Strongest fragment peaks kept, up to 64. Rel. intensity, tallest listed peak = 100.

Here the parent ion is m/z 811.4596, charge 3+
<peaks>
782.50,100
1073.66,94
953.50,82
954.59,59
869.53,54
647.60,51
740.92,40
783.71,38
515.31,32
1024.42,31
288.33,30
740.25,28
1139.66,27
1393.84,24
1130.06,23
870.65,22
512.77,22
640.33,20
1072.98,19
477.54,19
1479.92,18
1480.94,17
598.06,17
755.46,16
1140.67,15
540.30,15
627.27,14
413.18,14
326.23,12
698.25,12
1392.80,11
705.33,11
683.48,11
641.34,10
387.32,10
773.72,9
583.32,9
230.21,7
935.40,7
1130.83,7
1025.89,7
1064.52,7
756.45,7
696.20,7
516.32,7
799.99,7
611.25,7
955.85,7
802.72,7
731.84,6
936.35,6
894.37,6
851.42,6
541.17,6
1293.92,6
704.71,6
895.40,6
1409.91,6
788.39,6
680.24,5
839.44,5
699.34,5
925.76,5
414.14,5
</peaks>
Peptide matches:
#1 [TMT6plex]-ATLPAVSPLDVDAPTDGPVVIR (confidence 99%)
PTMs: a TMT 6/10/11-plex tag on the N-terminus
Formula: C106[13C]4H183N26[15N]O34
Theoretical neutral mass: 2431.3525 Da
Share of listed intensity explained: 66%
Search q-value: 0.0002
Protein: Ion-transporting P-type ATPase (PAPYR_2775, A0ABQ8UP26)
Residues: 433-454
What each peak is:
<peaks>
782.50,100 b(6)+ or y(15)++
1073.66,94 ?
953.50,82 y(9)+
954.59,59 y(9)+ isotope
869.53,54 b(7)+
647.60,51 b(11)++
740.92,40 ?
783.71,38 ?
515.31,32 b(3)+
1024.42,31 y(10)+
288.33,30 y(2)+
740.25,28 b(13)++
1139.66,27 y(11)+
1393.84,24 ?
1130.06,23 b(21)++
870.65,22 b(7)+ isotope
512.77,22 y(10)++
640.33,20 y(6)+
1072.98,19 b(20)++
477.54,19 y(9)++
1479.92,18 b(13)+
1480.94,17 b(13)+ isotope
598.06,17 b(10)++
755.46,16 y(7)+
1140.67,15 y(11)+ isotope
540.30,15 b(9)++
627.27,14 ?
413.18,14 ?
326.23,12 ?
698.25,12 ?
1392.80,11 ?
705.33,11 b(12)++
683.48,11 b(5)+
641.34,10 y(6)+ isotope
387.32,10 y(3)+
773.72,9 ?
583.32,9 y(5)+
230.21,7 ?
935.40,7 ?
1130.83,7 ?
1025.89,7 ?
1064.52,7 ?
756.45,7 y(7)+ isotope
696.20,7 ?
516.32,7 b(3)+ isotope
799.99,7 ?
611.25,7 ?
955.85,7 ?
802.72,7 ?
731.84,6 ?
936.35,6 ?
894.37,6 ?
851.42,6 b(7)-H2O+
541.17,6 ?
1293.92,6 b(11)+
704.71,6 ?
895.40,6 ?
1409.91,6 ?
788.39,6 ?
680.24,5 ?
839.44,5 ?
699.34,5 ?
925.76,5 b(17)++
414.14,5 ?
</peaks>

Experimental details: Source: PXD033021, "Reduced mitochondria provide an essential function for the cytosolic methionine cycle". Organism of origin: Paratrimastix pyriformis. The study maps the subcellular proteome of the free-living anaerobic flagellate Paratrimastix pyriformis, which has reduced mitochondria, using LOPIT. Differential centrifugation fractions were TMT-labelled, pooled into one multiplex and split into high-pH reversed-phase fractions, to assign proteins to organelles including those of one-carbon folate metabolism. Proteins were proteolysed with trypsin. How were the spectra acquired? On Orbitrap Fusion, using CID. The fragment scans are low resolution (about ±0.5 m/z).